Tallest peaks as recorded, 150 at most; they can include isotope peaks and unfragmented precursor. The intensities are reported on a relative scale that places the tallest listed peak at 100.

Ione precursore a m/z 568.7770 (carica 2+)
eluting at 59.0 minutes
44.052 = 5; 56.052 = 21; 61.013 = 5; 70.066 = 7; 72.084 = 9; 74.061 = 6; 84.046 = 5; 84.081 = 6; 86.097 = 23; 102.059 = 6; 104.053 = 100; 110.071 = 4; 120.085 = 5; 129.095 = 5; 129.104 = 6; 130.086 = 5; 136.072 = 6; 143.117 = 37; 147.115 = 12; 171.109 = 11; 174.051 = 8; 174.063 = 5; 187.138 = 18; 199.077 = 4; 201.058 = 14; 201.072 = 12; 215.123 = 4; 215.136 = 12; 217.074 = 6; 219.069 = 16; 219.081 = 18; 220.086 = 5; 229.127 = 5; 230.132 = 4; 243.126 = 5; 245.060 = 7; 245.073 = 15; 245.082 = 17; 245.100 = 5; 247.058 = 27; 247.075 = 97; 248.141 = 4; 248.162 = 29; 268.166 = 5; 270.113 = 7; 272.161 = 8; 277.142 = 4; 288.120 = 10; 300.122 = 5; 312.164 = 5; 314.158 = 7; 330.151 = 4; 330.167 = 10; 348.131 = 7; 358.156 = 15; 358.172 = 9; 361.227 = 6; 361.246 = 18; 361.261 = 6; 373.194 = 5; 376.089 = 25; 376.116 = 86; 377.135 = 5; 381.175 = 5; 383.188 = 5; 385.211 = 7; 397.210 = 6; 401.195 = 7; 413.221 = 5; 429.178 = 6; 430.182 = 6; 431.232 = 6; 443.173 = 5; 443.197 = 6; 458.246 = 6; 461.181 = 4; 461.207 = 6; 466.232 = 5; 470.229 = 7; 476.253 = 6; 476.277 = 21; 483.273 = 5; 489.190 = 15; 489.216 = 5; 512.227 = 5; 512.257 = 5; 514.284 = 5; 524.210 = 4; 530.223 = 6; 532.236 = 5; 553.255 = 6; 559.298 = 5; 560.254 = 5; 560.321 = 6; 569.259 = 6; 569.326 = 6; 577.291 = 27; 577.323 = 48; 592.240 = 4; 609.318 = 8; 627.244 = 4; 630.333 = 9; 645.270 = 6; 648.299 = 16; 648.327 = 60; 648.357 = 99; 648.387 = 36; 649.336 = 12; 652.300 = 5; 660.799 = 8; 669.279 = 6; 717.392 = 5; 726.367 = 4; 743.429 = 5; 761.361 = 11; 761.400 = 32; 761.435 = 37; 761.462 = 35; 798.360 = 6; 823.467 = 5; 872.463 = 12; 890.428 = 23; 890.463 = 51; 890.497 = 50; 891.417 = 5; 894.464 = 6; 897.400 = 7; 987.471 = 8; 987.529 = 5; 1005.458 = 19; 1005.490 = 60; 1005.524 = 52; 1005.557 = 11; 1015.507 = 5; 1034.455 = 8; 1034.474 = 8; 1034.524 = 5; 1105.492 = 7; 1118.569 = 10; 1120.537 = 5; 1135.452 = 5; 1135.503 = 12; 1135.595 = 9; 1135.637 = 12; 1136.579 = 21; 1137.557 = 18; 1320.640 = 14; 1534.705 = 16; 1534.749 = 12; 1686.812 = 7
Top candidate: MDELATDLTK
Estimated probability: 99%
Modifications: none; Monoisotopic mass: 1135.5431 Da; Explained intensity: 42%; Bond coverage: 9 of 9; Protein: Hypoxanthine phosphoribosyltransferase (Lreu_0267, A5VI63); Taxon: Limosilactobacillus reuteri; Precursor neutral mass: 1135.539 Da; Residues the ladder does not order: none
Peak labels: 74.061 (imm T); 84.046 (imm E-H2O); 84.081 (imm K-NH3); 86.097 (imm L/I); 104.053 (imm M); 129.104 (y1-H2O); 130.086 (y1-NH3); 147.115 (y1); 215.136 (int. LT); 219.081 (a2); 220.086 (a2 M+1); 245.082 (int. DE); 247.075 (b2); 248.162 (y2); 270.113 (int. ATD-H2O); 288.120 (int. ATD); 330.167 (int. TDL); 348.131 (a3); 361.246 (y3); 376.116 (b3); 458.246 (y4-H2O); 461.207 (a4); 476.277 (y4); 489.190 (b4); 559.298 (y5-H2O); 560.254 (b5); 577.323 (y5); 630.333 (y6-H2O); 648.357 (y6); 743.429 (y7-H2O); 761.435 (y7); 872.463 (y8-H2O); 890.497 (y8); 987.471 (y9-H2O); 1005.524 (y9)

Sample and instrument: Sample conditions: organism: Lactobacillus reuteri; strain: ATCC 23272; material: cell pellet; time: 60 h growth; medium: MRS broth, anaerobic. Peptides were produced with trypsin as the protease. The peptides were measured on TripleTOF 5600.